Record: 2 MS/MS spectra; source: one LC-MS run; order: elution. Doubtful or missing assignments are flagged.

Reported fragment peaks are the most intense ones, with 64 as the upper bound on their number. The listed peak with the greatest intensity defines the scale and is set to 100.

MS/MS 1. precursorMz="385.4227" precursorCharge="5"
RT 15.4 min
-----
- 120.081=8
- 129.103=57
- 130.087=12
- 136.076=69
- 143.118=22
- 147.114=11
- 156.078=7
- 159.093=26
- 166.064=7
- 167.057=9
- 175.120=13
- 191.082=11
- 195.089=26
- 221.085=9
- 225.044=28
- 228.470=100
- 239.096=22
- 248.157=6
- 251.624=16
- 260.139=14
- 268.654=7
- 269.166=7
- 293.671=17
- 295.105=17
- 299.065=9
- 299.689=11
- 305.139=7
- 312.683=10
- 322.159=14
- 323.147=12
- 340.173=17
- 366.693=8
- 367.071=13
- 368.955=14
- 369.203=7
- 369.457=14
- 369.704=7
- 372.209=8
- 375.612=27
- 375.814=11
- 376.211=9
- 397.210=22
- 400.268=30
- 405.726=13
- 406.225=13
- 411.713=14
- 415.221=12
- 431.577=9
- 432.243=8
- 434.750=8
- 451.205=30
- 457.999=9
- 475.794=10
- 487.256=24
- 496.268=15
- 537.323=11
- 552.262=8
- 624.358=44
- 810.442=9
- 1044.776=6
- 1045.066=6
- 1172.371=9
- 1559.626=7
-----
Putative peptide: not identified
Seems to contain ions of: GHQQLYWSHPRK (4+, m/z 384.95): y1 147.114, b2 195.089, b3 323.147, y3 400.268, b4 451.205, y4 537.323, y5 624.358, y6 810.442

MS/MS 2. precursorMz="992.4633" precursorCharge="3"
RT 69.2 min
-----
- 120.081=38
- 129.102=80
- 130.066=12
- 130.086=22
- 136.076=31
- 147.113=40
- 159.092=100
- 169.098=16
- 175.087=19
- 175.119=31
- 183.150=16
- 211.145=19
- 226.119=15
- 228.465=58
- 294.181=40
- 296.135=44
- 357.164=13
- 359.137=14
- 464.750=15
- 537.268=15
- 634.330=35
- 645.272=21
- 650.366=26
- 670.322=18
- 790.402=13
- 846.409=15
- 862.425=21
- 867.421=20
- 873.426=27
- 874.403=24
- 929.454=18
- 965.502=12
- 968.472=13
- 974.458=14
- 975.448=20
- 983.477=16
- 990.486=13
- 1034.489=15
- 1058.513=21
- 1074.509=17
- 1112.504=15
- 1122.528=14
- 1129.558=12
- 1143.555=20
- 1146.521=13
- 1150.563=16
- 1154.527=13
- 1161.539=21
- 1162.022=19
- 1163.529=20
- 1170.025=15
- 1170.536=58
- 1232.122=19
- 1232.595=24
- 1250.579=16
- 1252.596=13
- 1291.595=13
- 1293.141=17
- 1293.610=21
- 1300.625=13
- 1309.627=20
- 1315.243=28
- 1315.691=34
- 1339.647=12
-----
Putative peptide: no peptide assigned

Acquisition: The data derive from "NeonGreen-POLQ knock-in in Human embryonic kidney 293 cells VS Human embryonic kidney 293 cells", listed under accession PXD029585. This one is from Homo sapiens. Conditions of this sample: strain: HEK-293T; material: nuclear extract; extract: mNeonGreen-Trap immunoprecipitation. Proteins were cut into peptides with trypsin. Data were collected with HCD fragmentation on Orbitrap Exploris 480.